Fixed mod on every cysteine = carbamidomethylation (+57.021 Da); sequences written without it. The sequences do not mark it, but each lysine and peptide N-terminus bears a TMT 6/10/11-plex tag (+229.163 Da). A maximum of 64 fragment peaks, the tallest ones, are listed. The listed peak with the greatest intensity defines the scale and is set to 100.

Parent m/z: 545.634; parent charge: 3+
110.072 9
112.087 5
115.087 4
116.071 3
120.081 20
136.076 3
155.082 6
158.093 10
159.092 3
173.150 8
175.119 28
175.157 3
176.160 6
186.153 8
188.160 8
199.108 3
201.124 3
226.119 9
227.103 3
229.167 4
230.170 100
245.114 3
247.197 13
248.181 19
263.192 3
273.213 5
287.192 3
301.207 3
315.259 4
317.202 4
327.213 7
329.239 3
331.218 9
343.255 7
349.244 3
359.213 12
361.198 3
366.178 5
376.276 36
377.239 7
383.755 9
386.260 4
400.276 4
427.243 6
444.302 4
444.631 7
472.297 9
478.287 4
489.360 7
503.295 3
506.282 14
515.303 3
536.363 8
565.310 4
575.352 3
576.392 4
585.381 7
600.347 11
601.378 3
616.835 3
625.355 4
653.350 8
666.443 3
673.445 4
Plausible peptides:
1. FEFPERPGALSR: very high
Mods: only the fixed ones | Monoisotopic mass: 1633.8779 Da | Matched intensity: 43% | Cleavages seen: 6 of 11 | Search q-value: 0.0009 | Protein match: threonine ammonia-lyase (EMIHUDRAFT_465191, R1D849) | Residues: 477-488 | Taxon: Emiliania huxleyi | Precursor neutral mass: 1633.880 Da
Fragment ions:
230.170 → intact tag
175.119 → y1
120.081 → imm. F
506.282 → b2
600.347 → y6
158.093 → y1-NH3
226.119 → int PGA
653.350 → b3
377.239 → b1
112.087 → imm. R-NH3
478.287 → a2
565.310 → y10 2+
625.355 → a3
349.244 → a1
503.295 → y5

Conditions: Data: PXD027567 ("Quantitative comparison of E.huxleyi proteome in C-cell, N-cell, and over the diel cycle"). Sample from Emiliania huxleyi. The proteins had been digested by trypsin. Instrument used: Q Exactive HF. Fragmentation used: HCD.